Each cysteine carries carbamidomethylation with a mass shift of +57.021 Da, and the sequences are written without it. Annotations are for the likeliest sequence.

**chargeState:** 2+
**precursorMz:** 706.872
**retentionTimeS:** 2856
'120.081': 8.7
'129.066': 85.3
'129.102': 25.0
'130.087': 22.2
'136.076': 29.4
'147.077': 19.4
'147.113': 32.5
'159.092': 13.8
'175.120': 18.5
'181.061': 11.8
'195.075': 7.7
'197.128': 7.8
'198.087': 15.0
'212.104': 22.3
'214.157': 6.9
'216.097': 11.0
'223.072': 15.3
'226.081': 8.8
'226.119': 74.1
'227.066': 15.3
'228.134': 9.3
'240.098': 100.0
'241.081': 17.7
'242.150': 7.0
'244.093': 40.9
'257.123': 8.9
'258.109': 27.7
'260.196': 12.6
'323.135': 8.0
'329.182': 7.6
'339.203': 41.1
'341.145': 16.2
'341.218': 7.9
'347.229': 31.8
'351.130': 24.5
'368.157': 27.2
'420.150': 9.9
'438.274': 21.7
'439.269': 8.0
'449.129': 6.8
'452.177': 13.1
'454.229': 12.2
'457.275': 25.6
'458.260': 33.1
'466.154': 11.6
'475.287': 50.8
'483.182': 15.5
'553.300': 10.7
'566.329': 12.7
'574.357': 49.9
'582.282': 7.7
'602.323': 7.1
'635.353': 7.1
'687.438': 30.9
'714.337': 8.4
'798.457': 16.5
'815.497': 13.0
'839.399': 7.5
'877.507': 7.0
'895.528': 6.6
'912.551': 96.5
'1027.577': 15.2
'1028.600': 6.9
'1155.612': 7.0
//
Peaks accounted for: 147.11: y1; 260.20: y2; 347.23: y3; 475.29: y4; 574.36: y5; 687.44: y6; 815.50: y7; 912.55: y8; 1027.58: y9; 258.11: b2; 129.10: y1-H2O; 130.09: y1-NH3; 457.28: y4-H2O; 458.26: y4-NH3; 895.53: y8-NH3; 240.10: b2-H2O; 241.08: b2-NH3; 368.16: b3-H2O; 483.18: b4-H2O; 198.09: int. QS-H2O; 214.16: int. QL-CO; 216.10: int. QS; 226.12: int. PQ; 228.13: int. VQ; 242.15: int. QL; 244.09: int. QD; 257.12: int. QQ; 329.18: int. QSL; 339.20: int. PQL; 341.15: int. QDP; 341.22: int. QLV; 438.27: int. PQLV; 454.23: int. DPQL; 566.33: int. PQLVQ
Call: EQQDPQLVQSLK
P(correct): 99%
Runners-up: none in contention
Formula: C60H101N17O22
Intensity explained: 68%
Cleavages seen: 10 of 11
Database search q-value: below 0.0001
Precursor neutral mass: 1411.729 Da

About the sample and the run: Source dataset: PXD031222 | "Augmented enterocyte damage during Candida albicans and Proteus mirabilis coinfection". The study covers Candida albicans and Proteus mirabilis HI4320. Sample details: strain: HI4320; medium: KBM cell culture medium; treatment: none (unconditioned medium); time: 5 h. Peptides were generated by digestion with trypsin. What were the spectra measured on? Q Exactive HF.